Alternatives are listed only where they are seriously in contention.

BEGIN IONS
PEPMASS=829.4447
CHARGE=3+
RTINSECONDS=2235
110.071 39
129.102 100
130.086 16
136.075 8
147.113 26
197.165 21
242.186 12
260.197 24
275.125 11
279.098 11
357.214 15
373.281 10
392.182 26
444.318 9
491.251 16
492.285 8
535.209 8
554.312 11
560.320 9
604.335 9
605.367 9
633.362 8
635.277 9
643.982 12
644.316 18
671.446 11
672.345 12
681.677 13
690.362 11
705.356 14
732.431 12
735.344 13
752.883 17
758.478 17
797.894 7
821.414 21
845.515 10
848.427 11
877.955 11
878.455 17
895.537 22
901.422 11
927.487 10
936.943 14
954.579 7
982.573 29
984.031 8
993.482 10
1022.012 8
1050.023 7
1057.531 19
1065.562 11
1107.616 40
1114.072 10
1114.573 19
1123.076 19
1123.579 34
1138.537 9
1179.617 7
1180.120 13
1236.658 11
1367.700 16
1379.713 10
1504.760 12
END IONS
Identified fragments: {"y1 +K": 147.113, "y2 +L": 260.197, "y3 +L": 373.281, "y4 +A": 444.318, "y7 +GGL": 671.446, "y8 +S": 758.478, "y9 +H": 895.537, "y11 +PD": 1107.616, "y11^2+": 554.312, "y12 +E": 1236.658, "y13 +M": 1367.700, "y14 +H": 1504.760, "y14^2+": 752.883, "y15^2+ +H": 821.414, "y16^2+ +I": 877.955, "y17^2+ +V": 927.487, "y18^2+ +L": 984.031, "y19^2+ +Y": 1065.562, "y20^2+ +D": 1123.076, "y21^2+ +I": 1179.617, "b2 +KI": 242.186, "b3 +D": 357.214, "b5 +YL": 633.362, "b6 +V": 732.431, "b7 +I": 845.515, "b8 +H": 982.573, "b9^2+ +H": 560.320, "b11 +ME": 1379.713, "b11^2+": 690.362, "b18^2+": 1022.012, "b19^2+ +A": 1057.531, "b20^2+ +L": 1114.072, "y1-H2O": 129.102, "y1-NH3": 130.086, "y20-NH3^2+": 1114.573, "a5": 605.367, "a8": 954.579, "internal HH": 275.125, "internal DY": 279.098, "internal IDY": 392.182, "internal DYLV": 491.251, "internal HHME": 535.209, "H immonium": 110.071, "Y immonium": 136.075, "y16^2+ isotope": 878.455, "y20^2+ isotope": 1123.579, "y21^2+ isotope": 1180.120}
Proposed peptide: KIDYLVIHHMEPDHSGGLALLK - confident
Formula: C113H180N30O31S
Monoisotopic mass: 2485.3152 Da
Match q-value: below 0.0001
Neutral mass: 2485.312 Da

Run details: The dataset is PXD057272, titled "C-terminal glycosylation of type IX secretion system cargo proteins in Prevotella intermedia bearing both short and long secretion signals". Taxonomy: Prevotella intermedia ATCC 25611 = DSM 20706. Conditions of this sample: strain: ATCC 25611; medium: brain-heart infusion and tryptic soy broth with hemin, vitamin K and cysteine; time: 24 h growth. Protease for the digest: trypsin. The mass spectrometer was Orbitrap Fusion Lumos.